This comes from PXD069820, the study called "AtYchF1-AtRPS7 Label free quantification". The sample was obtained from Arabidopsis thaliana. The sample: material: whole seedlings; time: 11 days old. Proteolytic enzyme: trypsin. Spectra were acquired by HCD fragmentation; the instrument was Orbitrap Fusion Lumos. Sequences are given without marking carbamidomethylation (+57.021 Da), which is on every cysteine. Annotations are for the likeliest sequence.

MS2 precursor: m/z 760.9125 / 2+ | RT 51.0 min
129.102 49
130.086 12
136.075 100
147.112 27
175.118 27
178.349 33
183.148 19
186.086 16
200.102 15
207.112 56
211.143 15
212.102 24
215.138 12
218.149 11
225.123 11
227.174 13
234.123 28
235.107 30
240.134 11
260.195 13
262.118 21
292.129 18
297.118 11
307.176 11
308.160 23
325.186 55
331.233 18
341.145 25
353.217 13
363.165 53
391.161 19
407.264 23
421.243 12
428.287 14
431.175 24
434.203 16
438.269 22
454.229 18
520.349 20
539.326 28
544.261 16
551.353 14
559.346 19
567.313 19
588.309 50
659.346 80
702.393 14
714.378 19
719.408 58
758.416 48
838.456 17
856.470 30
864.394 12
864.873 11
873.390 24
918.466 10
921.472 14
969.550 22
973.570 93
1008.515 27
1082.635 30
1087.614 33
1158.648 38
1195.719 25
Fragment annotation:
m/z 147.112: y1 +K
m/z 260.195: y2 +L
m/z 407.264: y3 +F
m/z 520.349: y4 +L
m/z 973.570: y8
m/z 1087.614: y9 +N
m/z 1158.648: y10 +A
m/z 235.107: b2 +AY
m/z 363.165: b3 +Q
m/z 434.203: b4 +A
m/z 129.102: y1-H2O
m/z 130.086: y1-NH3
m/z 207.112: a2
m/z 341.145: PDQ internal
m/z 454.229: PDQI internal
m/z 567.313: PDQIL internal
m/z 714.378: PDQILF internal
m/z 136.075: immonium Y
Best hit: AYQANPDQILFLK - 0.99
Chemical formula: C71H109N17O20
Calculated mass: 1519.8035 Da
Matched intensity: 38%
Backbone bonds with an ion: 8 of 12
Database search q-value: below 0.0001
Observed mass: 1519.810 Da
Residues the ladder does not order: A1-Y2, P6-I9
Apparently also in the isolation window: NPILLLHPLGGFTK (2+, m/z 760.46): b2 212.102, b3 325.186, b4 438.269, b5 551.353, y7 719.408, y8 856.470, y9 969.550, y10 1082.635, y11 1195.719